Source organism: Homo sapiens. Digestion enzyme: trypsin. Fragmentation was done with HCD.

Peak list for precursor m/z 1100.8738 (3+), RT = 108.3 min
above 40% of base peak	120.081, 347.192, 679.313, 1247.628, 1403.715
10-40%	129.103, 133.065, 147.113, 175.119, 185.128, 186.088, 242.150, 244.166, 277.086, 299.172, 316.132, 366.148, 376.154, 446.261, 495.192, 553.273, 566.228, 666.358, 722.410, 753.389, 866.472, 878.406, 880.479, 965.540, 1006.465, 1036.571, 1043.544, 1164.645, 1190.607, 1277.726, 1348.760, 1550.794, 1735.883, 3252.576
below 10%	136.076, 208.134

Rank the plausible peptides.
AFM(+15.99)EALQAGADISMIGQFGVGFYSAYLVAEK, 0.99

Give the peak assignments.
immonium F: 120.081
y1-H2O: 129.103
immonium Y: 136.076
y1: 147.113
AL internal: 185.128
GQ internal: 186.088
LQ internal: 242.150
M(+15.99)E internal: 277.086
IGQ internal: 299.172
y3: 347.192
b3: 366.148
y4: 446.261
b4: 495.192
b5: 566.228
b6: 679.313
y6: 722.410
b8: 878.406
y8: 880.479
b10: 1006.465
y9: 1043.544
y10: 1190.607
y11: 1247.628
y13: 1403.715
y14: 1550.794
y16: 1735.883

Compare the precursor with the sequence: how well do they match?
Referenced to the computed m/z of 1100.8700, the error is +3.4 ppm.

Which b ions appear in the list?
b3, b4, b5, b6, b8 and b10.

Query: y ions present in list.
y1, y3, y4, y6, y8, y9, y10, y11, y13, y14 and y16.

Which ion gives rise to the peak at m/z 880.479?
The m/z 880.479 peak is y8, meaning the last 8 residues (SAYLVAEK), charge 1+.